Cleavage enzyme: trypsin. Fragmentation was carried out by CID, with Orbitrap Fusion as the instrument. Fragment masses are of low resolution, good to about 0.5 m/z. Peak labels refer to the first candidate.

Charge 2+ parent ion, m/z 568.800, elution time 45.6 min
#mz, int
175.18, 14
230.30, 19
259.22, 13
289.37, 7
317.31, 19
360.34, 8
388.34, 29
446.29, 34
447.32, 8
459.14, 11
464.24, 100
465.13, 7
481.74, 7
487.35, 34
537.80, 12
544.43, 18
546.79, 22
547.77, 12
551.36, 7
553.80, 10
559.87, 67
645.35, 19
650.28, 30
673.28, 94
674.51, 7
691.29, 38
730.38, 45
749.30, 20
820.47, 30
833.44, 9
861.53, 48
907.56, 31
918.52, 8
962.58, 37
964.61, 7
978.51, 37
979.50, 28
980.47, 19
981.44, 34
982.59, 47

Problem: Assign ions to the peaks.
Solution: 464.24 (y4); 673.28 (b5); 559.87 (p-H2O^2); 861.53 (b7); 730.38 (b6); 962.58 (b8); 487.35 (b3); 820.47 (y8); 650.28 (y6); 388.34 (b2); 749.30 (y7); 317.31 (b1); 544.43 (b4); 175.18 (y1); 259.22 (y2-NH3); 360.34 (a2); 289.37 (a1); 465.13 (y4 iso1)

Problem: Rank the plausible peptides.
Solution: (+229.16)-SAVGEGMTR [0.99]

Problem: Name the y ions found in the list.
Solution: y1, y4, y6, y7 and y8.

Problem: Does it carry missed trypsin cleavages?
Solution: The peptide contains none.